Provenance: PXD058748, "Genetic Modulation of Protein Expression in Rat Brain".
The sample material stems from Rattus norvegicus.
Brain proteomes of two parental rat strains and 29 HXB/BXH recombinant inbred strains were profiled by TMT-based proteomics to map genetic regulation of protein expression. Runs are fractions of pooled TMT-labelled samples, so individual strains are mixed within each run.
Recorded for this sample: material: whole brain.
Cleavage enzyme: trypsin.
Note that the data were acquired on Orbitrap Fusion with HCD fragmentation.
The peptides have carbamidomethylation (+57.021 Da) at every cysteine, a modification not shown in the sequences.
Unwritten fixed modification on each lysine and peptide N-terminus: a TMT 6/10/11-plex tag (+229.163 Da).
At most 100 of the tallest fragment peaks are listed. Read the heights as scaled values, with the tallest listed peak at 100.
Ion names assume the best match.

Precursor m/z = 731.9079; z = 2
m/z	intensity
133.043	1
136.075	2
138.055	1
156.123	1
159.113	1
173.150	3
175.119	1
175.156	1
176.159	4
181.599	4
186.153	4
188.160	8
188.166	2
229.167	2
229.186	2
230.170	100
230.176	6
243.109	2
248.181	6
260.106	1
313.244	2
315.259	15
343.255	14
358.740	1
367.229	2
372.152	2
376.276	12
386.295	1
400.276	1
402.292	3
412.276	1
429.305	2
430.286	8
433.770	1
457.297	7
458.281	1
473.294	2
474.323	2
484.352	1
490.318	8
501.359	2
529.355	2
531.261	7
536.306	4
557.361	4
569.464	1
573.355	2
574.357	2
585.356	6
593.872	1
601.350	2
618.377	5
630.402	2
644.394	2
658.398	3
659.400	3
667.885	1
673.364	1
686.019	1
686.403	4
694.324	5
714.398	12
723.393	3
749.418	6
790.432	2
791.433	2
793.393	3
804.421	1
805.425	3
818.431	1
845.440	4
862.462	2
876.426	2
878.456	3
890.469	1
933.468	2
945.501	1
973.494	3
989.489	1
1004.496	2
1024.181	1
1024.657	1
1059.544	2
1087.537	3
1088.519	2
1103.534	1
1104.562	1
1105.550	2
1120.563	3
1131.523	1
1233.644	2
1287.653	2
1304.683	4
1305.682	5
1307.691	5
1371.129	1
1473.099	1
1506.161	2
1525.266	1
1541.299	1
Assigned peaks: 230.17 cleaved tag; 315.26 a1; 343.26 b1; 714.40 b4; 376.28 y1; 490.32 y2; 457.30 b2; 749.42 y4; 585.36 b3; 618.38 y3; 686.40 a4; 845.44 b5; 557.36 a3; 973.49 b6; 1120.56 y7; 1087.54 b7; 723.39 precursor-NH3++; 878.46 y5; 372.15 internal-NQE; 473.29 y2-NH3; 1059.54 a7; 601.35 y3-NH3; 429.31 a2; 1103.53 y7-NH3; 989.49 y6-NH3; 945.50 a6
Call: LNQEMQNK 0.99
Modified residues: only the fixed ones
Mass error: -0.2 ppm
Bonds covered: 7 of 7
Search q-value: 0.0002
Observed mass: 1461.801 Da